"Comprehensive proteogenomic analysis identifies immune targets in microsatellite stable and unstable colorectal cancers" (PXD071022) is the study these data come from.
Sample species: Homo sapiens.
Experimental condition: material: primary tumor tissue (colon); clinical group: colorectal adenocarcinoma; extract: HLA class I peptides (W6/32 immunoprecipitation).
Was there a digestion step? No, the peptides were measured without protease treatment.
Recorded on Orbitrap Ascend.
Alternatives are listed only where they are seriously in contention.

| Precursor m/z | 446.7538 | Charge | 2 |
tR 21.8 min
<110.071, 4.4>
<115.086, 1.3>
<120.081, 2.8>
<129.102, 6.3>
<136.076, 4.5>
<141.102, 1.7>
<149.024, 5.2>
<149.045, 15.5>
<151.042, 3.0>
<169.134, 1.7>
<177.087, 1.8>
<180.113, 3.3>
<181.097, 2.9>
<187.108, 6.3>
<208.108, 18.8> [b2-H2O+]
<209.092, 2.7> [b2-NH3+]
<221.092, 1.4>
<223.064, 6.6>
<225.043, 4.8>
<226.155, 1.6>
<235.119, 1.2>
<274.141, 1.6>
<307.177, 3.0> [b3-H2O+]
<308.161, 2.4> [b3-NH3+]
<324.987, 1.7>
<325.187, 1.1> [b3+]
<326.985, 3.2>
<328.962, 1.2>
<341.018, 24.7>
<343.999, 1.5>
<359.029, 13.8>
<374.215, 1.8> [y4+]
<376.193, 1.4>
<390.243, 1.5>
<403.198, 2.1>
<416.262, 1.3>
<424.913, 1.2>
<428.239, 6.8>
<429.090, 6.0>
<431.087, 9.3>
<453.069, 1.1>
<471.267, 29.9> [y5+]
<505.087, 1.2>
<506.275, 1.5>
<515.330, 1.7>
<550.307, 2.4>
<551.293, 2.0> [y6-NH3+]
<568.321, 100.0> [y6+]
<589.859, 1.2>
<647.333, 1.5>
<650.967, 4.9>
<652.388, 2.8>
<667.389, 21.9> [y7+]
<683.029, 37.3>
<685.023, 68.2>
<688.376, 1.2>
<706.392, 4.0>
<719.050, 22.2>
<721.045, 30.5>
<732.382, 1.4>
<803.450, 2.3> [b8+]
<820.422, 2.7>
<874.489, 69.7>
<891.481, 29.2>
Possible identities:
1) QPVPPGRAA	90%
2) GVPAQPRPA	5%
PTMs: none
Elemental formula: C39H65N13O11
Mass error: +0.4 ppm
Observed mass: 891.493 Da
Order not shown by the fragments: Q1-P2, G6-A8